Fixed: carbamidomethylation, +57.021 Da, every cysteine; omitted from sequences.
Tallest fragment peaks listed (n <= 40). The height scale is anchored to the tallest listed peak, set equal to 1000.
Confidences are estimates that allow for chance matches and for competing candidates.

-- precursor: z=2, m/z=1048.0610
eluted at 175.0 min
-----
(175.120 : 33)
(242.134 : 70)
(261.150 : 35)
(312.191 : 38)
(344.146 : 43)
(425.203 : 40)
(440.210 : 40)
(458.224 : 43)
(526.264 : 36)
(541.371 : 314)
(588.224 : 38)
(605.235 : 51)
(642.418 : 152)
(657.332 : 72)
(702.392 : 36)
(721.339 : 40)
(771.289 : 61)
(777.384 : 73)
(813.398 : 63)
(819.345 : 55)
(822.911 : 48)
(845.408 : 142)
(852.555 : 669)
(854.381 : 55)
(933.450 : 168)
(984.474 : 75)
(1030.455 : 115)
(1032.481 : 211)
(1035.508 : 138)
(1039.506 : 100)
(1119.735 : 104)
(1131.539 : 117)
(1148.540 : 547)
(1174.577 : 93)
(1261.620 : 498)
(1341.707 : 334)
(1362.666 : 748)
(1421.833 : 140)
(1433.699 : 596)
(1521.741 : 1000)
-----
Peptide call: EVDVCASTNAPVPLTPAILK
Probability correct: 90%
Next best: none
PTMs: only the fixed ones; Formula: C92H155N23O30S; Calculated mass: 2094.1031 Da; Error: +2.1 ppm; Matched intensity: 19%; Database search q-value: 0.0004; Source protein: 5'-nucleotidase, C-terminal domain-containing protein (TGRH88_031360, A0A7J6K993); Residues: 460-479; Measured neutral mass: 2094.107 Da
Peak labels: 312.191 internal PLT, 344.146 b3, 425.203 b4-H2O, 541.371 y5, 642.418 y6, 852.555 y8, 1421.833 y14

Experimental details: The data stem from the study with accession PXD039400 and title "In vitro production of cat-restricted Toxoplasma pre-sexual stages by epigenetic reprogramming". The study's record names Homo sapiens and Toxoplasma gondii RH. Sample details: strain: RH AP2XII-1 mAID / AP2XI-2 mAID; material: infected human foreskin fibroblast cells; genotype: AP2XII-1 and AP2XI-2 conditional double knockdown (auxin-inducible degron); treatment: indole-3-acetic acid (AP2 depletion); time: 48 h; medium: DMEM with 10% fetal bovine serum. Protease for the digest: trypsin. The mass spectrometer was Q Exactive HF.